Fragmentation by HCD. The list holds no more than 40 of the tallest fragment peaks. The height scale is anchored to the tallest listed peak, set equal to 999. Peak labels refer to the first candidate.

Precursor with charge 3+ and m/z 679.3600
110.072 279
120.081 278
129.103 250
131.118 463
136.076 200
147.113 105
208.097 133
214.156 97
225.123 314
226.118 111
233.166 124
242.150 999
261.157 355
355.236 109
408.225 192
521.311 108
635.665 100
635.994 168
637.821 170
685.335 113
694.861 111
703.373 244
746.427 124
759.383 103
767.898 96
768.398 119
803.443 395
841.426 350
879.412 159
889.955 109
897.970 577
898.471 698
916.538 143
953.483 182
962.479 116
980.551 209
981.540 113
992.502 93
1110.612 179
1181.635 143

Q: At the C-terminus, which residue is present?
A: The residue is lysine (K).

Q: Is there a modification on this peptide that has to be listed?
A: None to report.

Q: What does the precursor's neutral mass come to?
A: (m/z − 1.00728) × 3 = 2035.058 Da.

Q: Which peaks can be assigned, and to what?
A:
110.072	imm(H)
120.081	imm(F)
129.103	y1-H2O
147.113	y1
214.156	a2
225.123	b2-NH3
226.118	int PQ
242.150	b2
261.157	y2
355.236	b3
408.225	y3
521.311	y4
694.861	y13-NH3^2+
703.373	y13^2+
746.427	y6
759.383	y14-NH3^2+
767.898	y14^2+
768.398	y14^2+ isotope
803.443	y7
841.426	y15^2+
897.970	y16^2+
898.471	y16^2+ isotope
916.538	y8
953.483	y17-NH3^2+
1110.612	y10
1181.635	y11

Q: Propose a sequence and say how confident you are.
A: LQLFESHAGHLGPQLFNK
Estimated confidence: high, 90%

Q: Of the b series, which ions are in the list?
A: b2 and b3.

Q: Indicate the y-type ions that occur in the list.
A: y1, y2, y3, y4, y6, y7, y8, y10, y11, y13, y14, y15 and y16.